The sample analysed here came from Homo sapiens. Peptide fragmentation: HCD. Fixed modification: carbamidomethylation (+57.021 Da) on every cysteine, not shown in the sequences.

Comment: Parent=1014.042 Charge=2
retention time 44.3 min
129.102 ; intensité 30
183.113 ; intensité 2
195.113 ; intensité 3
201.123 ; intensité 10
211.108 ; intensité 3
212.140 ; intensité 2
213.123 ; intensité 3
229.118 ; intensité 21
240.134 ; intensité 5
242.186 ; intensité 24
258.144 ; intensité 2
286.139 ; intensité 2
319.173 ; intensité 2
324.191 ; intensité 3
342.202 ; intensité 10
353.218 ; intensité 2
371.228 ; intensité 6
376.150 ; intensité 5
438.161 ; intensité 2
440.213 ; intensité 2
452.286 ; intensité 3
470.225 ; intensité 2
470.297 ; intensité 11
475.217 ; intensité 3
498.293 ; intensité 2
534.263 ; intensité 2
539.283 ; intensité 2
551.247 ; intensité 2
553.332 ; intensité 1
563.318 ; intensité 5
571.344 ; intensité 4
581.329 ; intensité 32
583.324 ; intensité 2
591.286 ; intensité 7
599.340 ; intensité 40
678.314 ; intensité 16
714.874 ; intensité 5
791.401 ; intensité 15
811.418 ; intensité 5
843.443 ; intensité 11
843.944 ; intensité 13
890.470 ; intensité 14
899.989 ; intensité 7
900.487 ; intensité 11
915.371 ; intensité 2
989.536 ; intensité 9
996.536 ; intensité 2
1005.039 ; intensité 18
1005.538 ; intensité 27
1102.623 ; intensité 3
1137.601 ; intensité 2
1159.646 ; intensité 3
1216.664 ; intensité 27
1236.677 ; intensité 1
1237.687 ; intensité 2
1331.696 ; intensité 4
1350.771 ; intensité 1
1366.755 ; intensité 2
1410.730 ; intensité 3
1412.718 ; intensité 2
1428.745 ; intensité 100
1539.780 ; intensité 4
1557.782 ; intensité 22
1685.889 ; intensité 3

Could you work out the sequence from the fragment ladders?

For the precursor at m/z 1014.042 in charge state 2+, the neutral mass is 2026.069 Da.

y series, read from the C-terminus, starting from water plus a proton (19.018):
y ion 319.173: +300.155 = residues not identified by this step
y ion 534.263: +215.090 = a gap that fits N + T, or Q + S (order open)
y ion 591.286: +57.023 = G
y ion 678.314: +87.028 = S
y ion 791.401: +113.087 = L/I
y ion 890.470: +99.069 = V
y ion 989.536: +99.066 = V
y ion 1102.623: +113.087 = L/I
y ion 1159.646: +57.023 = G
y ion 1216.664: +57.018 = G
y ion 1331.696: +115.032 = D
y ion 1428.745: +97.049 = P
y ion 1557.782: +129.037 = E
y ion 1685.889: +128.107 = K
The last y ion falls 341.19 short of MH+, which corresponds to residues not identified by this step

The b series is read from the N-terminus and starts from a proton (1.007):
b2 229.118: +228.111 = a gap that fits D + L/I, or E + V, or M + P (order open)
b3 342.202: +113.084 = L/I
b4 470.297: +128.095 = K
b5 599.340: +129.043 = E
b7 811.418: +212.078 = a gap that fits D + P (order open)
b ion 1236.677: +425.259 = residues not identified by this step

What the steps support is {228.111}LKEPDGGLVVLSG{215.090}{300.155}; they leave the rest open. Any L could be I.

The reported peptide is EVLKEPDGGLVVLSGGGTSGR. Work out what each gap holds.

Gap 228.111 -> EV (228.111)
Gap 215.090 -> GGT (215.091)
Gap 300.155 -> SGR (300.155)
The whole peptide comes to 2026.069 Da, against 2026.069 measured.

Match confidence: very strong, 99%
Ion assignments:
319.17: y3
534.26: y6
591.29: y7
678.31: y8
791.40: y9
890.47: y10
989.54: y11
1102.62: y12
1159.65: y13
1216.66: y14
1331.70: y15
1428.75: y16
714.87: y16 2+
1557.78: y17
1685.89: y18
843.44: y18 2+
899.99: y19 2+
229.12: b2
342.20: b3
470.30: b4
599.34: b5
811.42: b7
1236.68: b12
1410.73: y16-H2O
1539.78: y17-H2O
211.11: b2-H2O
324.19: b3-H2O
452.29: b4-H2O
581.33: b5-H2O
201.12: a2
571.34: a5
1005.04: precursor-H2O 2+
1005.54: precursor-NH3 2+
240.13: int KE-H2O
242.19: int LK
258.14: int KE
353.22: int LKE-H2O
371.23: int LKE
440.21: int PDGGL
470.23: int KEPD
539.28: int PDGGLV
843.94: y18 2+ iso1
900.49: y19 2+ iso1
1237.69: b12 iso1